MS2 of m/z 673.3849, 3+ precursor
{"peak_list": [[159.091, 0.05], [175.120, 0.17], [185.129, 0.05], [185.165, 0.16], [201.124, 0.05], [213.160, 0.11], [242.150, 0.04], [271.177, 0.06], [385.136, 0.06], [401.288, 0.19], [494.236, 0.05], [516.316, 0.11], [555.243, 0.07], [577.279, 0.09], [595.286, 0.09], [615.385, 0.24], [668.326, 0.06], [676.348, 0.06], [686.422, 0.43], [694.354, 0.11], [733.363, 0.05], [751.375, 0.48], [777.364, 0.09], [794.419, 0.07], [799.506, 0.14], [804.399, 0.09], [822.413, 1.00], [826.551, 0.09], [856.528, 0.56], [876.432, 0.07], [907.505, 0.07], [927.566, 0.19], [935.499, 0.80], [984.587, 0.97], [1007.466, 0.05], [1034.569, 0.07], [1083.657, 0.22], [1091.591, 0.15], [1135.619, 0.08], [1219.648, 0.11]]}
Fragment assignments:
y1	175.120
internal-AL	185.129
internal-LV-CO	185.165
internal-TV	201.124
internal-LV	213.160
internal-GAL	242.150
y2-NH3	271.177
y3	401.288
b5	494.236
y4	516.316
b6-H2O	577.279
b6	595.286
y5	615.385
b7-H2O	676.348
y6	686.422
b7	694.354
b8-H2O	733.363
b8	751.375
a9	794.419
y7	799.506
b9-H2O	804.399
b9	822.413
y8	856.528
a10	907.505
y9	927.566
b10	935.499
y10	984.587
b11	1034.569
y11	1083.657
b12	1091.591
b14	1219.648
Sequence: HGLGETVGALVGAGLAVDLLR, almost certain, 99%
Elemental formula: C89H152N26O27 | Monoisotopic mass: 2017.1320 Da | Backbone bonds with an ion: 15 of 20 | Measured neutral mass: 2017.133 Da

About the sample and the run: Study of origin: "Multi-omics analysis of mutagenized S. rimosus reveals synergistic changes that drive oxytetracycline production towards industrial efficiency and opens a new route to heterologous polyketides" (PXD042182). Sample organism: Streptomyces rimosus subsp. rimosus. The sample: material: cells. Peptides were produced with trypsin as the protease. The peptides were measured on Q Exactive HF. These are deconvoluted peaks, so an ion of higher charge, the precursor included, can appear at its 1+ m/z.